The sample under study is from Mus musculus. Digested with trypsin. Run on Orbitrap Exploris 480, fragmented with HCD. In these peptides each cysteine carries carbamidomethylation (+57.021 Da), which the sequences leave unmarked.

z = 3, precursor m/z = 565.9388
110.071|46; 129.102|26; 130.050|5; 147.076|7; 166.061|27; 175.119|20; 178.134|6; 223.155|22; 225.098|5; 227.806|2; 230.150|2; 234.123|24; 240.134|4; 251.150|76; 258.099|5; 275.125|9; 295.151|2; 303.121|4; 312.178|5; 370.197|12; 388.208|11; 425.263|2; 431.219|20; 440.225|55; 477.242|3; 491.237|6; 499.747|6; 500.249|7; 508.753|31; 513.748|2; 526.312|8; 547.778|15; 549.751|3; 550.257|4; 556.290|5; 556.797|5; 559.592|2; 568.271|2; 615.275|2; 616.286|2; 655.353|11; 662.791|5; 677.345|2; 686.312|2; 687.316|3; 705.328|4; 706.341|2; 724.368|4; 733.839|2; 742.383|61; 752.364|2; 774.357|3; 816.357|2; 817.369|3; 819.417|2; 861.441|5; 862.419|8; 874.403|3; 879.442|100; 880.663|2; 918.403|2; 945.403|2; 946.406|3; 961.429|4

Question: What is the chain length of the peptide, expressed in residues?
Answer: The peptide has 17 residues.

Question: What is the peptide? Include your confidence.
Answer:
  TKAAPEHSGPQDTSGGR (prob. 99%)

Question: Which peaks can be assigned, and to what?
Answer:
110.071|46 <Imm-H>; 129.102|26 <unknown>; 130.050|5 <unknown>; 147.076|7 <unknown>; 166.061|27 <unknown>; 175.119|20 <y1+>; 178.134|6 <unknown>; 223.155|22 <unknown>; 225.098|5 <unknown>; 227.806|2 <unknown>; 230.150|2 <b2+>; 234.123|24 <unknown>; 240.134|4 <int(AAP)>; 251.150|76 <unknown>; 258.099|5 <unknown>; 275.125|9 <unknown>; 295.151|2 <unknown>; 303.121|4 <unknown>; 312.178|5 <unknown>; 370.197|12 <unknown>; 388.208|11 <unknown>; 425.263|2 <unknown>; 431.219|20 <b9-H2O++>; 440.225|55 <b9++>; 477.242|3 <y5+>; 491.237|6 <unknown>; 499.747|6 <unknown>; 500.249|7 <unknown>; 508.753|31 <unknown>; 513.748|2 <unknown>; 526.312|8 <unknown>; 547.778|15 <unknown>; 549.751|3 <y11++>; 550.257|4 <y11++ isotope>; 556.290|5 <unknown>; 556.797|5 <unknown>; 559.592|2 <unknown>; 568.271|2 <unknown>; 615.275|2 <unknown>; 616.286|2 <unknown>; 655.353|11 <unknown>; 662.791|5 <y13++>; 677.345|2 <unknown>; 686.312|2 <unknown>; 687.316|3 <unknown>; 705.328|4 <unknown>; 706.341|2 <unknown>; 724.368|4 <unknown>; 733.839|2 <y15++>; 742.383|61 <unknown>; 752.364|2 <unknown>; 774.357|3 <unknown>; 816.357|2 <unknown>; 817.369|3 <y8+>; 819.417|2 <unknown>; 861.441|5 <unknown>; 862.419|8 <b9-NH3+>; 874.403|3 <y9+>; 879.442|100 <b9+>; 880.663|2 <unknown>; 918.403|2 <unknown>; 945.403|2 <unknown>; 946.406|3 <unknown>; 961.429|4 <y10+>
Probably co-isolated: LHHSETLHR/2 at m/z 565.30, with b2+ at 251.150 | y2+ at 312.178 | b3+ at 388.208 | y3+ at 425.263 | y4+ at 526.312 | y5+ at 655.353 | b6+ at 705.328 | y6+ at 742.383